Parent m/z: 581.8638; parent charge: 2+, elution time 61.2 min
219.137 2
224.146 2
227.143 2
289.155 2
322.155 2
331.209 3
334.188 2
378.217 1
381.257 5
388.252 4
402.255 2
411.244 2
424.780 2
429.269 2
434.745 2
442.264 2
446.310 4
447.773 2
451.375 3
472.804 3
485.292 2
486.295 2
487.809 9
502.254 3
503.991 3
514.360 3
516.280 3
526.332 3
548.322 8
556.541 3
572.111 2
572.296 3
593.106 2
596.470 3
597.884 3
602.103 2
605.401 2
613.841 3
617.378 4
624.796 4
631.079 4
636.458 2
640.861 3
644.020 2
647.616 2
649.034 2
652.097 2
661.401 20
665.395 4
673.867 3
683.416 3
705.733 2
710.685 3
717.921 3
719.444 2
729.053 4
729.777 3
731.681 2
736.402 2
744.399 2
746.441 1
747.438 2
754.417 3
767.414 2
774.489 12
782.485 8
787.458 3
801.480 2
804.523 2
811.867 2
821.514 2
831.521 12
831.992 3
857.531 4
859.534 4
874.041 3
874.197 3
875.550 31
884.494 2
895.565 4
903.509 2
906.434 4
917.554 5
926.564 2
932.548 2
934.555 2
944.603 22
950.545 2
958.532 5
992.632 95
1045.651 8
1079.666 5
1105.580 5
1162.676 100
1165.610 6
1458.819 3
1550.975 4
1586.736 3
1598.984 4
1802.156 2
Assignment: GLPLVHTLITV
Confidence: 99%
Mods: none | Calculated monoisotopic mass: 1161.7121 Da | Precursor error: +0.8 ppm | Intensity explained: 37% | Neutral mass: 1161.713 Da
Fragment matches:
- y(2), 219.14
- b(4), 381.26
- int(TLIT), 429.27
- b(9) 2+, 472.80
- y(9)-H2O 2+, 487.81
- int(PLVHT), 548.32
- b(6), 617.38
- int(PLVHTL), 661.40
- y(6)-H2O, 665.40
- y(6), 683.42
- y(7), 782.49
- b(8), 831.52
- y(8), 895.57
- b(9), 944.60
- y(9), 992.63
- b(10), 1045.65

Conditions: Organism of origin: Homo sapiens. Conditions of this sample: material: pancreatic islets; clinical group: non-diabetic donor; treatment: none (untreated); extract: HLA class I-bound peptides (W6/32 immunoprecipitation). Sample preparation did not include digestion with a protease. What were the spectra measured on? timsTOF SCP.